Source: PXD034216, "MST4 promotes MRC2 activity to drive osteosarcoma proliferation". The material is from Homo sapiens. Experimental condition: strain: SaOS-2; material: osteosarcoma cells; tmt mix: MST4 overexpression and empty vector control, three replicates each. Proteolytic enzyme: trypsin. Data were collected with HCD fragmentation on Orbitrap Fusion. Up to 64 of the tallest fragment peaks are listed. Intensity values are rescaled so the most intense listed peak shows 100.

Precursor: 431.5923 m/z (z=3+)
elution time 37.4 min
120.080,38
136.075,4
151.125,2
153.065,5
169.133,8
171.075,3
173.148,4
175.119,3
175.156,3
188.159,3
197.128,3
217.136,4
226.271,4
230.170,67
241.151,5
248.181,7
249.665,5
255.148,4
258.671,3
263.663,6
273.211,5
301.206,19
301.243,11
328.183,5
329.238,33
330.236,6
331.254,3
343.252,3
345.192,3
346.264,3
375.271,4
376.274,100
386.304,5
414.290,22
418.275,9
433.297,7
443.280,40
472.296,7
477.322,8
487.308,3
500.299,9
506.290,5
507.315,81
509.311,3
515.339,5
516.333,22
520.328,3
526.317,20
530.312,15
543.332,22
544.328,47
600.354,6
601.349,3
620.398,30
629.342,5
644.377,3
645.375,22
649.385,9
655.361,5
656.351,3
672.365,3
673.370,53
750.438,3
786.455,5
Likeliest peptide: (tmt)-VNTELMK(tmt) - 99%
Mass error: -1.9 ppm; Share of listed intensity explained: 63%; Bond coverage: 6 of 6; From protein: Tripeptidyl-peptidase 1 (TPP1, O14773); Residues: 340-346; Stretches of unproven order: none
Peak labels: 230.17: intact tag; 301.24: a1; 329.24: b1; 376.27: y1; 443.28: b2; 507.32: y2; 516.33: a3; 526.32: b3-H2O; 544.33: b3; 620.40: y3; 645.38: a4; 655.36: b4-H2O; 673.37: b4; 786.46: b5